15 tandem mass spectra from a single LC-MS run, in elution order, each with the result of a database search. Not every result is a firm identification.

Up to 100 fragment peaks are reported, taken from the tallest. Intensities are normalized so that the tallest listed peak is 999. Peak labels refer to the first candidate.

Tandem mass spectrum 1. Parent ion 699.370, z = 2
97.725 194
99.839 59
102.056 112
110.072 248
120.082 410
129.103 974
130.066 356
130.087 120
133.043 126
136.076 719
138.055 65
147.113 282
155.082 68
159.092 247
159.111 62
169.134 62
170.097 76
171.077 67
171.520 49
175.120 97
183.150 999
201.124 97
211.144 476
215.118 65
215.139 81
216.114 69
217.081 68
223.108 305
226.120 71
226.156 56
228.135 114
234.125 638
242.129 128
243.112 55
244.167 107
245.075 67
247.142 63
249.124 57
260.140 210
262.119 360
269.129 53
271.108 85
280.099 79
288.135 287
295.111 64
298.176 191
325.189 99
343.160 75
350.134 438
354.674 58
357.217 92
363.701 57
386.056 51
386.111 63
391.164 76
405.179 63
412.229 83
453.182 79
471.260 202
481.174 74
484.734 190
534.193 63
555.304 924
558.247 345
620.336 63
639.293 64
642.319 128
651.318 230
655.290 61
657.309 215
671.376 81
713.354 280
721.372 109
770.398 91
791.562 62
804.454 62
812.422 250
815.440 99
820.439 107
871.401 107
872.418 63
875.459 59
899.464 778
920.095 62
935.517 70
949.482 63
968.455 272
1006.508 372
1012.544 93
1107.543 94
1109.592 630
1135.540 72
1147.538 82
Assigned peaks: 147.113 y1; 412.229 y4; 642.319 y6; 713.354 y7; 812.422 y8; 899.464 y9; 1012.544 y10; 1109.592 y11; 555.304 y11^2; 288.135 b2; 129.103 y1-H2O; 130.087 y1-NH3; 201.124 y2-NH3; 260.140 a2; 298.176 internal-PIS; 102.056 E immonium; 110.072 H immonium; 159.092 W immonium
Suggested sequence: WTPISVATEHGAK via the M+1 peak (very high, 99%)
Modifications: none; Explained intensity: 35%; Observed mass: 1396.725 Da (M+1 peak)

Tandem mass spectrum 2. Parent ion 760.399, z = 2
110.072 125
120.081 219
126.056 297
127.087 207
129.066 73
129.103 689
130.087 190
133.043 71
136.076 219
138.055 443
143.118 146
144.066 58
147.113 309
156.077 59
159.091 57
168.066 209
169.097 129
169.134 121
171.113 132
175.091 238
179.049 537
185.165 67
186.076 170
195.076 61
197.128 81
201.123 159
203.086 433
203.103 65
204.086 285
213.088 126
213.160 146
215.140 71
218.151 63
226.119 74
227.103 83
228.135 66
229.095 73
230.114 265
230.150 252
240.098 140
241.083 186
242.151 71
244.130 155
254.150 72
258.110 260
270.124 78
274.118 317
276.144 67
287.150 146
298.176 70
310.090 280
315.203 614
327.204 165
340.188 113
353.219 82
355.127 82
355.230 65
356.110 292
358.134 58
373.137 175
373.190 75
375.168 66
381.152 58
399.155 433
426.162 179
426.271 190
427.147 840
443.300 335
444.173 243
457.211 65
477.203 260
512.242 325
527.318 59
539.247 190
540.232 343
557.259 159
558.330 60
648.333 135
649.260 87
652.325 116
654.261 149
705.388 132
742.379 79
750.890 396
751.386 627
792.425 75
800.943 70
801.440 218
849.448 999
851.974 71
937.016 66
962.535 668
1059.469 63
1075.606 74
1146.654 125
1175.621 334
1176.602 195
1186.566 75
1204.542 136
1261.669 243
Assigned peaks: 147.113 y1; 218.151 y2; 315.203 y3; 443.300 y4; 558.330 y5; 705.388 y6; 792.425 y7; 849.448 y8; 962.535 y9; 1075.606 y10; 1146.654 y11; 1261.669 y12; 258.110 b2; 373.137 b3; 444.173 b4; 557.259 b5; 129.103 y1-H2O; 130.087 y1-NH3; 201.123 y2-NH3; 298.176 y3-NH3; 426.271 y4-NH3; 240.098 b2-H2O; 241.083 b2-NH3; 355.127 b3-H2O; 356.110 b3-NH3; 426.162 b4-H2O; 427.147 b4-NH3; 539.247 b5-H2O; 540.232 b5-NH3; 652.325 b6-H2O; 1059.469 b10-NH3; 1186.566 b11-H2O; 230.114 a2; 750.890 precursor-H2O^2; 751.386 precursor-NH3^2; 143.118 internal-LG-CO; 169.097 internal-PA; 171.113 internal-LG; 244.130 internal-DK; 120.081 F immonium
Suggested sequence: QEDALLGSFDKPAK via the M+1 peak (very high, 99%)
Modifications: none; Explained intensity: 53%; Observed mass: 1518.783 Da (M+1 peak)

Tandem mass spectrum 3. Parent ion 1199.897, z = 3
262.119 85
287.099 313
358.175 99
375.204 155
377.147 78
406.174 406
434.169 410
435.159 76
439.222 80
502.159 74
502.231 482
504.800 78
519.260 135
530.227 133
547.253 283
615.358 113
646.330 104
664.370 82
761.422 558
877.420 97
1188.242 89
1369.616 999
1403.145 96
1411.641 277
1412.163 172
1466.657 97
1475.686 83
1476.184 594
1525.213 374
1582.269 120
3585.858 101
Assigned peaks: 439.222 y3; 664.370 y5; 761.422 y6; 1475.686 y25^2; 1525.213 y26^2; 287.099 b3; 434.169 b4; 547.253 b5; 1466.657 b26^2; 530.227 b5-NH3; 406.174 a4; 519.260 a5; 358.175 internal-KND; 375.204 internal-NFL; 377.147 internal-DNF; 1476.184 y25^2+i
Suggested sequence: GDNFLVETNDGQEVEINKNDTEQMNPPKYEK via the M+2 peak (very low, 20%); or GDNFLVETNDGQEVEINKN(deam)DTEQMNPPKYEK via the M+1 peak (very low, 10%); or GDNFLVETNDGQEVEINKNDTEQMN(deam)PPKYEK via the M+1 peak (very low, 10%); or GDNFLVETNDGQEVEIN(deam)KNDTEQMNPPKYEK via the M+1 peak (very low, 10%); or another sequence or form (low, 50%)
Observed mass: 3596.669 Da (M+2 peak)

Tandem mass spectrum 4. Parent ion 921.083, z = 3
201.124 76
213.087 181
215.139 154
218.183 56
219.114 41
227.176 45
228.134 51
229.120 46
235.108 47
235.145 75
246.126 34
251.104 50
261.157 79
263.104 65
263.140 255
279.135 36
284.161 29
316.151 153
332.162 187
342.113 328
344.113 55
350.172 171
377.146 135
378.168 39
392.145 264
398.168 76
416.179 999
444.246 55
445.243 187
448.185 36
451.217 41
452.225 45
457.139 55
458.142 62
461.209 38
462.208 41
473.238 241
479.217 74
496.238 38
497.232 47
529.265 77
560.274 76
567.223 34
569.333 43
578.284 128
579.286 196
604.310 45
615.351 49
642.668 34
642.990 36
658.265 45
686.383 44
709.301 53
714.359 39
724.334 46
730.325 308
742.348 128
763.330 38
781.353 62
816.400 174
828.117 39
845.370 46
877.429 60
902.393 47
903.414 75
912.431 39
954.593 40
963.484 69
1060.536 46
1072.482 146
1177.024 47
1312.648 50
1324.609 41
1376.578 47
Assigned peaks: 261.157 y2; 473.238 y4; 730.325 y6; 1376.578 y12; 567.223 b4; 781.353 b6; 1072.482 b8; 763.330 b6-H2O
Suggested sequence: KC(cam)DYLTYQPDVGQTSC(cam)LPC(cam)PDNK via the M+2 peak (moderate, 75%); or another sequence or form (very low, 25%)
Observed mass: 2760.227 Da (M+2 peak)

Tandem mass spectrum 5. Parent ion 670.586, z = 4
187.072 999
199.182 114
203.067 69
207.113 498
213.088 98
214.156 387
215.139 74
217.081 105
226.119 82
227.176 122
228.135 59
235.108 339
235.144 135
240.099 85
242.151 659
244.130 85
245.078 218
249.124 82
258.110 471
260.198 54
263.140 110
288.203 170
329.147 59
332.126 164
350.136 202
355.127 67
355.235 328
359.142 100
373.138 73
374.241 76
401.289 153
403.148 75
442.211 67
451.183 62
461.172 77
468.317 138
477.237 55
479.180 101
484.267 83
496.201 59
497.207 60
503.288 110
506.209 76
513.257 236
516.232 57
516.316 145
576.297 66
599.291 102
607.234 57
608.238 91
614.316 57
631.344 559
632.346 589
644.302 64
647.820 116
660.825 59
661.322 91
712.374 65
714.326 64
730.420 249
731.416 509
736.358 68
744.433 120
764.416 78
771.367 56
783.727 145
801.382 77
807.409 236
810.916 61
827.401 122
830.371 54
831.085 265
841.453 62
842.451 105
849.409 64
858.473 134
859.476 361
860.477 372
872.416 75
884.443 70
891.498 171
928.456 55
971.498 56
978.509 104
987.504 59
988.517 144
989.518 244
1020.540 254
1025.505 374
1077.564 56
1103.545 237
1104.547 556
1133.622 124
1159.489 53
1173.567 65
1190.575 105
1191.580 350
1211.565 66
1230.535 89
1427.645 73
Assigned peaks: 260.198 y2; 374.241 y3; 503.288 y4; 631.344 y5; 744.433 y6; 891.498 y7; 1020.540 y8; 1133.622 y9; 783.727 y19^3; 807.409 y20^3; 831.085 y21^3; 187.072 b2; 258.110 b3; 329.147 b4; 830.371 b8; 614.316 y5-NH3; 240.099 b3-H2O; 632.346 y5+i
Suggested sequence: DAAASEREIDNEDKIEFIQENLK via the M+2 peak (high, 90%); or DAAASEREIDN(deam)EDKIEFIQENLK via the M+1 peak (very low, 10%)
Modifications: none; Explained intensity: 27%; Observed mass: 2678.315 Da (M+2 peak)

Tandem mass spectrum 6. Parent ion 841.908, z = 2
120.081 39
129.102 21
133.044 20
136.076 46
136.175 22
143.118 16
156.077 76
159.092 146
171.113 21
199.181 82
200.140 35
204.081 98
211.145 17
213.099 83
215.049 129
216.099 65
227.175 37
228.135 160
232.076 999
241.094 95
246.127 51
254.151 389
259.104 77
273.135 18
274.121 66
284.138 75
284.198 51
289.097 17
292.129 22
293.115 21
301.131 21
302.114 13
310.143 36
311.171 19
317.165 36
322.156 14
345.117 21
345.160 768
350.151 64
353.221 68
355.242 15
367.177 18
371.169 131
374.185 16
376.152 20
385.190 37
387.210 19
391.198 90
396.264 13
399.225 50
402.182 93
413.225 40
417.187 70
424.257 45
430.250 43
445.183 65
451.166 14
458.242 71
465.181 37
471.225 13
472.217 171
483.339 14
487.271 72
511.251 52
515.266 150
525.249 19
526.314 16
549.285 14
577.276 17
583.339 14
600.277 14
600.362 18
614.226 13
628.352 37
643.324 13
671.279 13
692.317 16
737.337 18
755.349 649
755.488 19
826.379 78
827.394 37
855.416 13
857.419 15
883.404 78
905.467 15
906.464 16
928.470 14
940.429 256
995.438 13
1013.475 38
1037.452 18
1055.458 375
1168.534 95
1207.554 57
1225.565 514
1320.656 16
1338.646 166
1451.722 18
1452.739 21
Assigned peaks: 156.077 y1; 213.099 y2; 284.138 y3; 371.169 y4; 472.217 y5; 755.349 y7; 826.379 y8; 883.404 y9; 940.429 y10; 1055.458 y11; 1168.534 y12; 1225.565 y13; 1338.646 y14; 1451.722 y15; 232.076 b2; 345.160 b3; 458.242 b4; 515.266 b5; 628.352 b6; 857.419 b9; 737.337 y7-H2O; 1037.452 y11-H2O; 1207.554 y13-H2O; 204.081 a2; 317.165 a3; 430.250 a4; 487.271 a5; 143.118 internal-IG-CO; 171.113 internal-IG; 199.181 internal-II-CO; 216.099 internal-SAG; 227.175 internal-II; 246.127 internal-C(cam)I-CO; 274.121 internal-C(cam)I; 284.198 internal-IIG; 367.177 internal-PWT-H2O; 385.190 internal-PWT; 387.210 internal-C(cam)II; 399.225 internal-IGLD; 600.277 internal-PWTSAG; 133.044 C(cam) immonium; 159.092 W immonium
Suggested sequence: AC(cam)IIGLDGGAPWTSAGH (very high, 99%)
Modifications: carbamidomethylation on C2; Explained intensity: 72%; Observed mass: 1681.801 Da

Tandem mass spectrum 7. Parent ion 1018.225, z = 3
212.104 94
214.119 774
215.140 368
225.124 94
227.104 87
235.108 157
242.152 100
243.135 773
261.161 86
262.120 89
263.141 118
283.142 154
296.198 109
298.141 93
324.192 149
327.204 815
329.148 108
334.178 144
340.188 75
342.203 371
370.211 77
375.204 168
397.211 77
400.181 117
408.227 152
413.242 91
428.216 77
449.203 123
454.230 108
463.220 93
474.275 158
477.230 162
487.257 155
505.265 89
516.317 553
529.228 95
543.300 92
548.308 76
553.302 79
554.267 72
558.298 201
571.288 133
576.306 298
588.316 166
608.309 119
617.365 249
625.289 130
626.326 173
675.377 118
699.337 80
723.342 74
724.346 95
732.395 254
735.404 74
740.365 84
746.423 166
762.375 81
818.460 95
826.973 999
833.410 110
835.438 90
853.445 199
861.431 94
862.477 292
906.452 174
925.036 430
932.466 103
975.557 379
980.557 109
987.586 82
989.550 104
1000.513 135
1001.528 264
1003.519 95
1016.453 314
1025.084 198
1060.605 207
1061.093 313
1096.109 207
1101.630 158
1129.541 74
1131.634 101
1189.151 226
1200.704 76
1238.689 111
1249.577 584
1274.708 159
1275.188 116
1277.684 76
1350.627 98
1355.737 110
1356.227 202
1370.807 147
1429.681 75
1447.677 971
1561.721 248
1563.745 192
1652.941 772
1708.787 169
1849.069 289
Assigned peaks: 516.317 y5; 617.365 y6; 987.586 y10; 1101.630 y11; 1200.704 y12; 1370.807 y14; 1652.941 y17; 826.973 y17^2; 1849.069 y19; 925.036 y19^2; 989.550 y20^2; 1025.084 y21^2; 1060.605 y22^2; 1096.109 y23^2; 1131.634 y24^2; 1189.151 y25^2; 1238.689 y26^2; 1355.737 y28^2; 243.135 b2; 342.203 b3; 505.265 b4; 576.306 b5; 675.377 b6; 861.431 b8; 932.466 b9; 1003.519 b10; 818.460 y17-NH3^2; 980.557 y20-H2O^2; 225.124 b2-H2O; 324.192 b3-H2O; 487.257 b4-H2O; 558.298 b5-H2O; 215.140 a2; 548.308 a5; 214.119 internal-VN; 227.104 internal-EP; 235.108 internal-YA; 263.141 internal-VY; 283.142 internal-PGQ; 298.141 internal-AEP; 327.204 internal-LVN; 329.148 internal-DAAA; 334.178 internal-VYA; 370.211 internal-PSGK; 397.211 internal-AEPV; 449.203 internal-YAVD; 1356.227 y28^2+i
Suggested sequence: ELVYAVDAAAAEPVPGQGLVNGSLLTPSGKK via the M+1 peak (very high, 99%)
Modifications: none; Explained intensity: 56%; Observed mass: 3051.653 Da (M+1 peak)

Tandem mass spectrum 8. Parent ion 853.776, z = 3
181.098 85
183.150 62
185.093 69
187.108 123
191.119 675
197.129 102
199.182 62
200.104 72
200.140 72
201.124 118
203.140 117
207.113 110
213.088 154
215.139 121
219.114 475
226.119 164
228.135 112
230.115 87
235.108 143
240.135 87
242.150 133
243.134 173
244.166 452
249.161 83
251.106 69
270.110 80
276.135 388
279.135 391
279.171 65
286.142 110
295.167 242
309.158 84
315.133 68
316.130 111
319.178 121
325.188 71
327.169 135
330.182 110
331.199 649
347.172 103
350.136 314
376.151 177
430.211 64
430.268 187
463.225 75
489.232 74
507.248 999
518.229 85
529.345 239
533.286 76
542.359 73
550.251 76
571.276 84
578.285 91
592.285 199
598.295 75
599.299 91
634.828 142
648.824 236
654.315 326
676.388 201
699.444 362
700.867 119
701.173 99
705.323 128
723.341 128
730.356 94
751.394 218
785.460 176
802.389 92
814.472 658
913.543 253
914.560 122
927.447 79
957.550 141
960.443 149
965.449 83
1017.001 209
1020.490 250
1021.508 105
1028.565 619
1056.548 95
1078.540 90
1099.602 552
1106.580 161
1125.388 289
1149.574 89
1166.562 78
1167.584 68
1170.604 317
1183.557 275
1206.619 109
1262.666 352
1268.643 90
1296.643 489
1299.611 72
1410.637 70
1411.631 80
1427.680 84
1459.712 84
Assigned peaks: 244.166 y2; 331.199 y3; 430.268 y4; 699.444 y7; 814.472 y8; 913.543 y9; 1028.565 y10; 1099.602 y11; 1262.666 y12; 1106.580 y20^2; 1170.604 y22^2; 219.114 b2; 276.135 b3; 347.172 b4; 751.394 b7; 1020.490 b10; 1183.557 b11; 592.285 b11^2; 1296.643 b12; 648.824 b12^2; 1459.712 b13; 730.356 b13^2; 430.211 b5-H2O; 191.119 a2; 319.178 a4; 1268.643 a12; 185.093 internal-SP; 187.108 internal-VS; 200.104 internal-AGA; 207.113 internal-YA-CO; 230.115 internal-GAT; 235.108 internal-YA; 270.110 internal-PGD; 286.142 internal-ADV; 350.136 internal-YAD
Suggested sequence: FAGATFRPGDYLYADVDGIVVSPK via the M+1 peak (very high, 99%)
Modifications: none; Explained intensity: 52%; Observed mass: 2558.306 Da (M+1 peak)

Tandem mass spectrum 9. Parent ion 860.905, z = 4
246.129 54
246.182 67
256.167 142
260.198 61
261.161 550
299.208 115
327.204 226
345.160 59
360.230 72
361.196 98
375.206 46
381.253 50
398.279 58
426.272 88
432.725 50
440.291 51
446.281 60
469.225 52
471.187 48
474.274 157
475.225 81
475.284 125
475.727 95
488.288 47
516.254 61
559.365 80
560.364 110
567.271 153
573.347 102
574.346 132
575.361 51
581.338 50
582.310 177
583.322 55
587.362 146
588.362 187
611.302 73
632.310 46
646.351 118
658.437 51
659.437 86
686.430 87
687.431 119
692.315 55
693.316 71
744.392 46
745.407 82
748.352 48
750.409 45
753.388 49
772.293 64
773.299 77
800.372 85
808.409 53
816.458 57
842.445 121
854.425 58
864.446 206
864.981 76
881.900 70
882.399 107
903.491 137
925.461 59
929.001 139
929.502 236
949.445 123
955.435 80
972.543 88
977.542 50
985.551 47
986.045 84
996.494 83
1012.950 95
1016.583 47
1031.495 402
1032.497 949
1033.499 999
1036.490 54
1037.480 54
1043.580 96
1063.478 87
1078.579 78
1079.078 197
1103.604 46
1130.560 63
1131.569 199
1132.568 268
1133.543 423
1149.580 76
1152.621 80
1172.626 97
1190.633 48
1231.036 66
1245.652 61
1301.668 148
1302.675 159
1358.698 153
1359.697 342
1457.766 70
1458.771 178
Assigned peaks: 611.302 y5; 925.461 y8; 996.494 y9; 1133.543 y10; 800.372 y14^2; 881.900 y15^2; 955.435 y16^2; 1012.950 y17^2; 1063.478 y18^2; 1231.036 y21^2; 469.225 b4; 582.310 b5; 750.409 b7; 864.446 b8; 432.725 b8^2; 977.542 b9; 1149.580 b11; 1131.569 b11-H2O; 1132.568 b11-NH3; 882.399 y15^2+i
Suggested sequence: VTMHLPANIGDYTDFYSSEYHATNVGTMFR via the M+3 peak (very high, 99%)
Modifications: none; Explained intensity: 19%; Observed mass: 3439.591 Da (M+3 peak)

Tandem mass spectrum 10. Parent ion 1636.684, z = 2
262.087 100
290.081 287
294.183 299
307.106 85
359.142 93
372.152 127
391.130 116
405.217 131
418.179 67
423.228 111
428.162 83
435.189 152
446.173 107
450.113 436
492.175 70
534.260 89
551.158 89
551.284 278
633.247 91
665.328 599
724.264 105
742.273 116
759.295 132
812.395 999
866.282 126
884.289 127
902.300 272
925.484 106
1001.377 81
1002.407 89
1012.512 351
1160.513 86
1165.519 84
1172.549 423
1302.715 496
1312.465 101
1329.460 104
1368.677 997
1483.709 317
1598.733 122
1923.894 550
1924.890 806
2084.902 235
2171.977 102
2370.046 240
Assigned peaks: 294.183 y2; 423.228 y3; 551.284 y4; 665.328 y5; 812.395 y6; 925.484 y7; 1012.512 y8; 1172.549 y9; 1368.677 y11; 1483.709 y12; 1598.733 y13; 1923.894 y16; 742.273 b6; 902.300 b7; 405.217 y3-H2O; 534.260 y4-NH3; 435.189 b4-H2O; 724.264 b6-H2O; 884.289 b7-H2O; 1329.460 b11-H2O; 262.087 internal-TC(cam); 290.081 internal-C(cam)E; 359.142 internal-C(cam)PT; 372.152 internal-NQE; 391.130 internal-TC(cam)E; 446.173 internal-C(cam)PTS; 450.113 internal-C(cam)EC(cam); 1924.890 y16+i
Suggested sequence: SYTTC(cam)EC(cam)PTSC(cam)PDLDDPVC(cam)SIFNQEFK via the M+2 peak (very high, 99%)
Modifications: carbamidomethylation on C5, carbamidomethylation on C7, carbamidomethylation on C11 and carbamidomethylation on C19; Explained intensity: 79%; Observed mass: 3271.353 Da (M+2 peak)

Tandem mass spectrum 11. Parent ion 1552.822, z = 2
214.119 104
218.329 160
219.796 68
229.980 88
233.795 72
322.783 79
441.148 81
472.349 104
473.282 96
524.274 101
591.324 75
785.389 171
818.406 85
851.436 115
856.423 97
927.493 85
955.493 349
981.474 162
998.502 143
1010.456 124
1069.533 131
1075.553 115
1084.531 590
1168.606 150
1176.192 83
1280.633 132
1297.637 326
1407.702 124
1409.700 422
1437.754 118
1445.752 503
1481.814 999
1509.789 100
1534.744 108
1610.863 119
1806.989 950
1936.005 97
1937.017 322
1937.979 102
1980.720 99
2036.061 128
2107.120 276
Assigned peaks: 472.349 y4; 1075.553 y9; 1481.814 y13; 1610.863 y14; 1806.989 y16; 1936.005 y17; 1445.752 y26^2; 214.119 b2; 851.436 b8; 998.502 b9; 1069.533 b10; 1168.606 b11; 1297.637 b12; 591.324 b6-NH3; 981.474 b9-NH3; 1280.633 b12-NH3; 524.274 internal-PPSLE; 1937.017 y17+i
Suggested sequence: VNPPSLENFAVEPVEPPLVC(cam)EQGEILVK via the M+1 peak (high, 90%)
Modifications: carbamidomethylation on C20; Explained intensity: 56%; Observed mass: 3103.629 Da (M+1 peak)

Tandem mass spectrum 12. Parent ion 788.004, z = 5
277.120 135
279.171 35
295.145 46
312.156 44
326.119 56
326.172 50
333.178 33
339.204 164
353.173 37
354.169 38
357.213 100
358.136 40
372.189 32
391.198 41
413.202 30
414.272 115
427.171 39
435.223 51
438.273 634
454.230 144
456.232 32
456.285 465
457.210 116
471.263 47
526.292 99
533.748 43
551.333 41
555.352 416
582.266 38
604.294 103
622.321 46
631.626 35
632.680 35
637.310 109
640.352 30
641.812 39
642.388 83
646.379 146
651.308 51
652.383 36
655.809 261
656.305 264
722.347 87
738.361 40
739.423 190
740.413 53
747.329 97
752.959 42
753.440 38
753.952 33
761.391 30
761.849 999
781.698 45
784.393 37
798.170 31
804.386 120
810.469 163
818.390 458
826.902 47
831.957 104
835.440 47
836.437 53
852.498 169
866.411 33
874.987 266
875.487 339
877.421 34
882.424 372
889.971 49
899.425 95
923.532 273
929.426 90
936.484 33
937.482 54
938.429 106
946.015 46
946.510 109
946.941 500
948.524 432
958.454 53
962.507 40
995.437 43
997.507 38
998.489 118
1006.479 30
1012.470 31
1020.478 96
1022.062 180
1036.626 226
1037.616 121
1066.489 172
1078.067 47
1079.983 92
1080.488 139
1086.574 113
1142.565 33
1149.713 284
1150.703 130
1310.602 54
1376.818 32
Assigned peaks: 414.272 y4; 551.333 y5; 652.383 y6; 739.423 y7; 852.498 y8; 923.532 y9; 1036.626 y10; 1149.713 y11; 1376.818 y13; 752.959 y14^2; 810.469 y15^2; 874.987 y16^2; 948.524 y17^2; 632.680 y17^3; 1022.062 y18^2; 1086.574 y19^2; 929.426 b8; 1066.489 b9; 533.748 b9^2; 582.266 b10^2; 1310.602 b11; 655.809 b11^2; 761.849 b13^2; 818.390 b14^2; 882.424 b15^2; 946.941 b16^2; 631.626 b16^3; 1020.478 b17^2; 1078.067 y19-NH3^2; 938.429 b16-NH3^2; 784.393 precursor-NH3^5; 277.120 internal-EF; 295.145 internal-FF; 326.172 internal-PDL; 358.136 internal-DQN; 454.230 internal-PDLQ; 457.210 internal-PFPD; 656.305 b11^2+i; 875.487 y16^2+i
Suggested sequence: NRPSNC(cam)TVHPFPDLQEFFEDQNILLALSTHGPIK via the M+1 peak (very high, 99%)
Modifications: carbamidomethylation on C6; Explained intensity: 58%; Observed mass: 3934.984 Da (M+1 peak)

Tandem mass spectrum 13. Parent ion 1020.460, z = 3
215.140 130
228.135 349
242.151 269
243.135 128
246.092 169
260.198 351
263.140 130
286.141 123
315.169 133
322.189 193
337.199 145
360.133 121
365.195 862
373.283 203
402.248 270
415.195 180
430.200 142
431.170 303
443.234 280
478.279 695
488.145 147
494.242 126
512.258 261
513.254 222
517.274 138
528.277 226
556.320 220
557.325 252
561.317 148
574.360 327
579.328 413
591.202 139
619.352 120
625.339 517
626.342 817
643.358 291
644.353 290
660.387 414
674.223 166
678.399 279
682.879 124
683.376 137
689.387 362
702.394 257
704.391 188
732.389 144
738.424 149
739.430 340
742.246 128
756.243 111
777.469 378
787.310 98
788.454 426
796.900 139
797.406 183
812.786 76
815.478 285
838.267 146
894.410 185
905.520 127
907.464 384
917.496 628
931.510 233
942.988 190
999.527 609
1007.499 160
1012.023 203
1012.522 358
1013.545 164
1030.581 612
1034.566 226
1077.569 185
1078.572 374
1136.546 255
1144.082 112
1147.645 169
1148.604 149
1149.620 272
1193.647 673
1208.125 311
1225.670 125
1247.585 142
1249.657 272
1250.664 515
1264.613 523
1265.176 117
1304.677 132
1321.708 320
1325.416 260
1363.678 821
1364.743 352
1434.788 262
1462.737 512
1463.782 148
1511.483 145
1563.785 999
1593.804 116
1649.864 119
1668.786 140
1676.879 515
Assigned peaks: 260.198 y2; 574.360 y5; 689.387 y6; 788.454 y7; 917.496 y8; 1030.581 y9; 1193.647 y10; 1321.708 y11; 1434.788 y12; 246.092 b2; 360.133 b3; 431.170 b4; 591.202 b5; 838.267 b7; 1325.416 b11; 1511.483 b12; 557.325 y5-NH3; 1013.545 y9-NH3; 1304.677 y11-NH3; 315.169 internal-SQV; 488.145 internal-PDC(cam)D; 674.223 internal-PDC(cam)DW; 787.310 internal-PDC(cam)DWL
Suggested sequence: NMNAC(cam)C(cam)SPDC(cam)DWLLQYLEVDSQVIK via the M+1 peak (very high, 99%)
Modifications: carbamidomethylation on C5, carbamidomethylation on C6 and carbamidomethylation on C10; Explained intensity: 23%; Observed mass: 3058.358 Da (M+1 peak)

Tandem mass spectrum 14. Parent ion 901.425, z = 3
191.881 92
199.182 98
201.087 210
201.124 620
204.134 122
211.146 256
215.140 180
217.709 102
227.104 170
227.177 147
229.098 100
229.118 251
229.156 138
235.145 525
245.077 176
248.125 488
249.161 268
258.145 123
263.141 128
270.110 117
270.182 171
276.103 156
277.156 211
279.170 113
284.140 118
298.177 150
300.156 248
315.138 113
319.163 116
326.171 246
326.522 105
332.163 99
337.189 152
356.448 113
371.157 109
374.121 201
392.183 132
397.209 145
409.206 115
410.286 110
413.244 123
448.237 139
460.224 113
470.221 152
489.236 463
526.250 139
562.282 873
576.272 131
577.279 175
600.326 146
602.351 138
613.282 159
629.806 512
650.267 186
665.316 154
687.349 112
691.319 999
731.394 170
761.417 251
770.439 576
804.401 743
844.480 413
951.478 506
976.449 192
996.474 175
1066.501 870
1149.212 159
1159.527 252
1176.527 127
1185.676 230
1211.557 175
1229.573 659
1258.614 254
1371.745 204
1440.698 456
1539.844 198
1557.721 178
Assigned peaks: 448.237 y3; 562.282 y4; 691.319 y5; 804.401 y6; 951.478 y7; 1066.501 y8; 1229.573 y9; 277.156 b2; 392.183 b3; 650.267 b5; 1211.557 y9-H2O; 249.161 a2; 298.177 internal-SPL; 300.156 internal-EVA; 326.171 internal-PEV; 374.121 internal-DEE; 397.209 internal-PEVA; 489.236 internal-PLYD; 526.250 internal-PEVAE; 613.282 internal-PEVAES
Suggested sequence: YLDEEPEVAESPLYDFLENC(cam)LR via the M+1 peak (high, 90%)
Modifications: carbamidomethylation on C20; Explained intensity: 40%; Observed mass: 2701.253 Da (M+1 peak)

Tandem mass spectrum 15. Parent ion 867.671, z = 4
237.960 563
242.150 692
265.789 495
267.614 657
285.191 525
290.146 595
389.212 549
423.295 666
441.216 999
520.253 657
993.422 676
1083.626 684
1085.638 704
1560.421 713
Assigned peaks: 290.146 y2; 389.212 y3; 520.253 y4; 993.422 y8; 1083.626 b10; 423.295 internal-LPVL
Suggested sequence: LDSTMLPVLLVMEDDIVETETQDTQEMVDR via the M+2 peak (low, 60%); or another sequence or form (low, 40%)
Observed mass: 3466.655 Da (M+2 peak)

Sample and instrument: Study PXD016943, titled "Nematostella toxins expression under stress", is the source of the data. Organism(s): Nematostella vectensis. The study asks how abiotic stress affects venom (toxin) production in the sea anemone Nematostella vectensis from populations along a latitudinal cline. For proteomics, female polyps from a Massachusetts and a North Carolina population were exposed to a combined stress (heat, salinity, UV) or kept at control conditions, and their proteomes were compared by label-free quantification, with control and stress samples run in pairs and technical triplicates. Conditions of this sample: material: whole polyps (3 females pooled); strain: North Carolina population; treatment: control (20 °C, normal conditions). Digestion protease: trypsin. Precursors were fragmented using HCD; instrument: Q Exactive.